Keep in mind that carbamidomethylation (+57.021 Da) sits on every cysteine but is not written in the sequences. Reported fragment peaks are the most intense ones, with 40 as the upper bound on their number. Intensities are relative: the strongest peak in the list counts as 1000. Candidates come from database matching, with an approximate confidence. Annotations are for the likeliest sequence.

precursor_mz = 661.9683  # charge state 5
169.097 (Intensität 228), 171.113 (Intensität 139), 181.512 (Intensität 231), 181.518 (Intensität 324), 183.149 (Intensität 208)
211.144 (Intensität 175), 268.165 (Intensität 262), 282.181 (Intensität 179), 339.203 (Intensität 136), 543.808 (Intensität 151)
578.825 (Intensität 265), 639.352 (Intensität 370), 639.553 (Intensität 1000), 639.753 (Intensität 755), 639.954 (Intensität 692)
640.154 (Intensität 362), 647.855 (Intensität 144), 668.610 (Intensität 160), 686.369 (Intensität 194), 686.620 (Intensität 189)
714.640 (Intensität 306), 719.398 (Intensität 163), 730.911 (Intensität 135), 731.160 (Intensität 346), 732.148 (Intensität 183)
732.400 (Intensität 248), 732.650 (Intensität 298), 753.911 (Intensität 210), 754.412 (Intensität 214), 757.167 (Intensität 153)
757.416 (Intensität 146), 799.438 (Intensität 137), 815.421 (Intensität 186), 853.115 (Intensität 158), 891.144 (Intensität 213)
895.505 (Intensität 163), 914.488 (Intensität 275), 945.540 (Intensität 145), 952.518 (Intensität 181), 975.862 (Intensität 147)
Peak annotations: 183.149 a2 | 211.144 b2 | 282.181 b3 | 578.825 y11(2+) | 639.352 y31(5+) | 639.553 y31(5+) M+1 | 639.753 y31(5+) M+2 | 639.954 y31(5+) M+3 | 753.911 y15(2+) | 754.412 y15(2+) M+1 | 815.421 y23(3+) | 853.115 y24(3+) | 895.505 y18(2+) | 914.488 y26(3+) | 975.862 y28(3+)
Ranked matches:
1) LPAVALALLCEHEVGLLAAAHAGLVGELEGRR [fairly confident, 90%]
Molecular formula: C146H245N43O42S | Error: -0.8 ppm | Matched intensity: 49% | Bond coverage: 10 of 31 | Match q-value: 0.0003 | Species: Chlamydomonas reinhardtii | Order taken from the database: A5-L6, A7-L8, C10-V14, G15-L17, A18-H21, A22-R32

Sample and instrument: The sample was sourced from Chlamydomonas reinhardtii. Sample conditions: strain: CC-4422 (dhc1b-3, mt+); genotype: dhc1b-3 temperature-sensitive dynein-2 heavy chain mutant; material: cilia; treatment: 34 °C for 10 hours, in situ DSSO cross-linking; medium: Tris-acetate-phosphate (TAP); extract: DSSO cross-linked peptides, size exclusion chromatography fraction; fraction: SEC B2. Enzyme used for proteolysis: trypsin. Instrument: Orbitrap Eclipse.